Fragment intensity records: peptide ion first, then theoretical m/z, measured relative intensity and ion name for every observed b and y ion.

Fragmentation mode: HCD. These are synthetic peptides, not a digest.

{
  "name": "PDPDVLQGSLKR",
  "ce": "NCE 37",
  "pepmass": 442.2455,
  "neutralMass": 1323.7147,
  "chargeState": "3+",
  "mz_values": [175.119, 213.087, 252.169, 280.679, 303.214, 344.709, 401.251, 416.298, 425.167, 450.785, 503.330, 508.298, 524.235, 556.825, 560.352, 637.319, 688.410, 801.494, 900.562, 1015.589],
  "intensity_values": [370, 999, 10, 20, 70, 20, 30, 60, 200, 10, 80, 30, 170, 30, 659, 20, 490, 380, 120, 160],
  "assignment": ["y(1)", "b(2)", "y(4)²⁺", "y(5)²⁺", "y(2)", "y(6)²⁺", "y(7)²⁺", "y(3)", "b(4)", "y(8)²⁺", "y(4)", "y(9)²⁺", "b(5)", "y(10)²⁺", "y(5)", "b(6)", "y(6)", "y(7)", "y(8)", "y(9)"]
}

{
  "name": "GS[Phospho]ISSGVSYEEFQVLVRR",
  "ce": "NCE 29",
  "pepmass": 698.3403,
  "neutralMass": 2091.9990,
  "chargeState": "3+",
  "mz_values": [175.119, 459.288, 523.809, 588.330, 669.862, 713.378, 762.912, 791.423, 834.939, 878.455, 934.997],
  "intensity_values": [10, 10, 20, 10, 40, 200, 80, 270, 410, 999, 20],
  "assignment": ["y(1)", "y(7)²⁺", "y(8)²⁺", "y(9)²⁺", "y(10)²⁺", "y(11)²⁺", "y(12)²⁺", "y(13)²⁺", "y(14)²⁺", "y(15)²⁺", "y(16)²⁺"]
}

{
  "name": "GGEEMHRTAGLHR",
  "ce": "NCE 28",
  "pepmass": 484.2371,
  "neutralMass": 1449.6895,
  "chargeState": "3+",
  "mz_values": [115.050, 175.119, 244.093, 312.178, 327.688, 373.135, 399.172, 405.738, 449.695, 474.268, 482.283, 485.214, 513.725, 539.788, 553.320, 570.267, 604.309, 638.796, 641.235, 654.368, 668.831, 1139.526],
  "intensity_values": [180, 250, 130, 40, 30, 100, 140, 390, 110, 869, 240, 200, 60, 889, 100, 30, 999, 100, 80, 150, 480, 40],
  "assignment": ["b(2)", "y(1)", "b(3)", "y(2)", "y(6)²⁺", "b(4)", "b(7)²⁺", "y(7)²⁺", "b(8)²⁺", "y(8)²⁺", "y(4)", "b(9)²⁺", "b(10)²⁺", "y(9)²⁺", "y(5)", "b(11)²⁺", "y(10)²⁺", "b(12)²⁺", "b(6)", "y(6)", "y(11)²⁺", "b(11)"]
}

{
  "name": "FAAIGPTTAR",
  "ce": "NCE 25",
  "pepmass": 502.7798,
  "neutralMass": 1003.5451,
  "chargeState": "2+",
  "mz_values": [219.113, 273.156, 290.150, 301.666, 358.208, 393.727, 403.234, 460.255, 545.304, 602.326, 715.410, 786.447, 857.484],
  "intensity_values": [340, 20, 470, 30, 40, 60, 80, 50, 290, 999, 290, 370, 70],
  "assignment": ["b(2)", "y(5)²⁺", "b(3)", "y(6)²⁺", "y(7)²⁺", "y(8)²⁺", "b(4)", "b(5)", "y(5)", "y(6)", "y(7)", "y(8)", "y(9)"]
}

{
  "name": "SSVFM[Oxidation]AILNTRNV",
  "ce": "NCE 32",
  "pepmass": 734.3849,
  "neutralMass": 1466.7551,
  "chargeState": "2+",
  "mz_values": [175.071, 232.129, 274.140, 388.230, 421.208, 489.278, 524.284, 568.244, 597.819, 603.321, 639.281, 716.405, 752.365, 829.489, 900.526, 1047.562, 1194.630, 1236.641],
  "intensity_values": [90, 30, 220, 110, 110, 210, 20, 50, 60, 529, 110, 999, 40, 559, 879, 310, 170, 20],
  "assignment": ["b(2)", "y(2)", "b(3)", "y(3)", "b(4)", "y(4)", "y(9)²⁺", "b(5)", "y(10)²⁺", "y(5)", "b(6)", "y(6)", "b(7)", "y(7)", "y(8)", "y(9)", "y(10)", "b(11)"]
}

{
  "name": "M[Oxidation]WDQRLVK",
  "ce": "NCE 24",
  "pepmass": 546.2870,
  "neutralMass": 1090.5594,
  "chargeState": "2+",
  "mz_values": [147.113, 246.181, 322.216, 334.122, 359.265, 367.158, 379.730, 423.700, 449.149, 472.769, 473.234, 515.366, 643.425, 733.309, 758.452, 846.393, 944.531, 945.461],
  "intensity_values": [859, 220, 40, 220, 30, 70, 50, 539, 310, 90, 300, 60, 480, 100, 539, 400, 130, 999],
  "assignment": ["y(1)", "y(2)", "y(5)²⁺", "b(2)", "y(3)", "b(5)²⁺", "y(6)²⁺", "b(6)²⁺", "b(3)", "y(7)²⁺", "b(7)²⁺", "y(4)", "y(5)", "b(5)", "y(6)", "b(6)", "y(7)", "b(7)"]
}

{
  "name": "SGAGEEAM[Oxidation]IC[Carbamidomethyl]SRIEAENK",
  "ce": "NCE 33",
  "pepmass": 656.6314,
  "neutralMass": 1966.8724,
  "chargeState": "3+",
  "mz_values": [145.061, 147.113, 216.098, 261.156, 273.119, 390.198, 402.162, 430.235, 461.235, 473.751, 553.767, 590.278, 610.309, 683.826, 703.362, 719.345, 783.866, 848.387, 876.898, 912.417, 946.495, 1106.526, 1219.610, 1366.645],
  "intensity_values": [999, 456, 407, 703, 148, 86, 74, 345, 308, 99, 271, 173, 259, 333, 49, 567, 617, 259, 579, 185, 136, 432, 234, 74],
  "assignment": ["b(2)", "y(1)", "b(3)", "y(2)", "b(4)", "y(3)", "b(5)", "y(7)²⁺", "y(4)", "y(8)²⁺", "y(9)²⁺", "y(5)", "y(10)²⁺", "y(11)²⁺", "y(6)", "y(12)²⁺", "y(13)²⁺", "y(14)²⁺", "y(15)²⁺", "y(16)²⁺", "y(8)", "y(9)", "y(10)", "y(11)"]
}

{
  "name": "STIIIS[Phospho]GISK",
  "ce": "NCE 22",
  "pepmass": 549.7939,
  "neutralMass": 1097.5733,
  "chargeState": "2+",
  "mz_values": [147.113, 189.087, 234.145, 302.171, 399.212, 404.250, 415.255, 455.754, 528.339, 571.249, 684.333, 797.417, 910.501, 952.475],
  "intensity_values": [130, 370, 110, 340, 40, 80, 280, 579, 70, 280, 519, 999, 649, 40],
  "assignment": ["y(1)", "b(2)", "y(2)", "b(3)", "y(7)²⁺", "y(4)", "b(4)", "y(8)²⁺", "b(5)", "y(5)", "y(6)", "y(7)", "y(8)", "b(9)"]
}

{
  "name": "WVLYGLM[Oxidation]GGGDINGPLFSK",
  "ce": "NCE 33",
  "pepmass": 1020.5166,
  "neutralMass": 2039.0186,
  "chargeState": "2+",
  "mz_values": [147.113, 234.145, 286.155, 381.213, 399.239, 562.302, 591.350, 619.324, 648.372, 654.816, 732.408, 762.414, 821.401, 875.499, 936.465, 990.525, 1047.547, 1104.568, 1161.590, 1308.625, 1421.709, 1478.731],
  "intensity_values": [100, 190, 999, 180, 310, 30, 220, 30, 390, 30, 40, 330, 90, 190, 30, 40, 90, 170, 539, 210, 40, 160],
  "assignment": ["y(1)", "y(2)", "b(2)", "y(3)", "b(3)", "b(4)", "y(5)", "b(5)", "y(6)", "y(13)²⁺", "b(6)", "y(7)", "y(16)²⁺", "y(8)", "b(8)", "y(9)", "y(10)", "y(11)", "y(12)", "y(13)", "y(14)", "y(15)"]
}

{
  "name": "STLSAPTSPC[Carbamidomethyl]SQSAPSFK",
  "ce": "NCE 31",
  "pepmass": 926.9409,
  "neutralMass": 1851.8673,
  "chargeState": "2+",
  "mz_values": [147.113, 189.087, 294.181, 302.171, 381.213, 389.203, 460.240, 478.266, 549.303, 554.758, 598.274, 636.335, 697.324, 732.843, 764.394, 851.426, 1011.456, 1108.509, 1195.541, 1296.589, 1393.642, 1464.679, 1551.711],
  "intensity_values": [160, 160, 110, 60, 190, 110, 120, 619, 150, 130, 100, 120, 380, 80, 90, 110, 60, 749, 260, 80, 999, 120, 80],
  "assignment": ["y(1)", "b(2)", "y(2)", "b(3)", "y(3)", "b(4)", "b(5)", "y(4)", "y(5)", "y(10)²⁺", "y(11)²⁺", "y(6)", "y(13)²⁺", "y(14)²⁺", "y(7)", "y(8)", "y(9)", "y(10)", "y(11)", "y(12)", "y(13)", "y(14)", "y(15)"]
}